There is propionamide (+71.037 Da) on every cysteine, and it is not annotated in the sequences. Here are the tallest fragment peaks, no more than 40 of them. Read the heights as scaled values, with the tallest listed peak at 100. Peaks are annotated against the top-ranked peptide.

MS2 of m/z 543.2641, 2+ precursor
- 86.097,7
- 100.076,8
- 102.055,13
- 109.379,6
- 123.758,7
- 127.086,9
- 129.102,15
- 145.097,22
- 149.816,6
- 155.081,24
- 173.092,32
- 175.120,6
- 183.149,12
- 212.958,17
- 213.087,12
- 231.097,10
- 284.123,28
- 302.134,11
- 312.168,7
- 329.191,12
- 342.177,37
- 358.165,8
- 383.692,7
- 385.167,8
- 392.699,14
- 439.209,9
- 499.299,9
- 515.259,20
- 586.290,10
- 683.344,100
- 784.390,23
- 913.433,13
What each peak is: 175.120 [y1], 329.191 [y3], 515.259 [y5], 586.290 [y6], 683.344 [y7], 342.177 [y7^2], 784.390 [y8], 392.699 [y8^2], 913.433 [y9], 173.092 [b2], 302.134 [b3], 312.168 [y3-17], 383.692 [y8-18^2], 155.081 [b2-18], 284.123 [b3-18], 385.167 [b4-18], 145.097 [a2], 213.087 [internal TE-18], 231.097 [internal TE], 102.055 [imm(E)]
Suggested sequence: ATETPAGEGPR, 0.99
Modifications: none
Formula: C44H72N14O18
Monoisotopic mass: 1084.5149 Da
Precursor mass error: -1.2 ppm
Share of listed intensity explained: 78%
Backbone bonds with an ion: 7 of 10
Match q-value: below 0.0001
Precursor neutral mass: 1084.514 Da

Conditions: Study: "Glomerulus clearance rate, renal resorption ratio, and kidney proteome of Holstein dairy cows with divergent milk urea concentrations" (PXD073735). The sample under study is from Bos taurus. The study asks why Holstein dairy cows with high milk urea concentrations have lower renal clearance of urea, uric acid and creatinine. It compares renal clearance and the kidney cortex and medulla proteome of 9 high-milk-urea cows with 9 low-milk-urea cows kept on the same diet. Cleavage enzyme: trypsin. Tandem mass spectra were obtained on Q Exactive HF.